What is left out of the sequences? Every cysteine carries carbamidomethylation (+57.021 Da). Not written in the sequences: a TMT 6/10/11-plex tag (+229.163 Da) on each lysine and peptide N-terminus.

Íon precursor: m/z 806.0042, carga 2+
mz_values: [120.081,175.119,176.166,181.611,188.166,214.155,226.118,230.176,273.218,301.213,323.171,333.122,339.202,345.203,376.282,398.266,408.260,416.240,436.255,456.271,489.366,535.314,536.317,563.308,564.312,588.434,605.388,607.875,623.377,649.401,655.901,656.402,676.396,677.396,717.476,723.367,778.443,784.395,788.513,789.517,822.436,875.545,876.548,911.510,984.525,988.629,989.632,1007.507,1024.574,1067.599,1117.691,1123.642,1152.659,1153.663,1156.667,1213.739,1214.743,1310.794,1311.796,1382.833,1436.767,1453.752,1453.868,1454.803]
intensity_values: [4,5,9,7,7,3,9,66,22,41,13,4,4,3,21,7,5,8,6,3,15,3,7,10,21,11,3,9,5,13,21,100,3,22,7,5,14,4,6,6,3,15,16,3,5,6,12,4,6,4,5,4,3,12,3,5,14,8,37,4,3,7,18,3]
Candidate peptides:
* APPQISAEVLK, probability 0.99
PTMs: only the fixed ones | Precursor error: +8.0 ppm | Matched intensity: 30% | Cleavages seen: 9 of 10 | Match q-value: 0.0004 | Source protein: Chaperone protein DnaK (dnaK, P0A6Z0) | Residues: 111-121 | Organism: Escherichia coli | Neutral mass: 1609.994 Da | Order not fixed by the main ion series: P3-Q4
Fragment matches:
376.282 y1
489.366 y2
588.434 y3
717.476 y4
788.513 y5
875.545 y6
988.629 y7
1213.739 y9
1310.794 y10
655.901 y10^2+
301.213 b1
398.266 b2
623.377 b4
273.218 a1
323.171 internal-PPQ
339.202 internal-PQI
876.548 y6 13C

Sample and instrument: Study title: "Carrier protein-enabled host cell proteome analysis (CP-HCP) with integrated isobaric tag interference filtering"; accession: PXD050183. Material from Escherichia coli was analysed. Recorded for this sample: strain: DH5-alpha; material: cell lysate digest; medium: LB broth. The peptides come from proteins digested with trypsin. The spectra come from Orbitrap Fusion, and fragmentation was by HCD.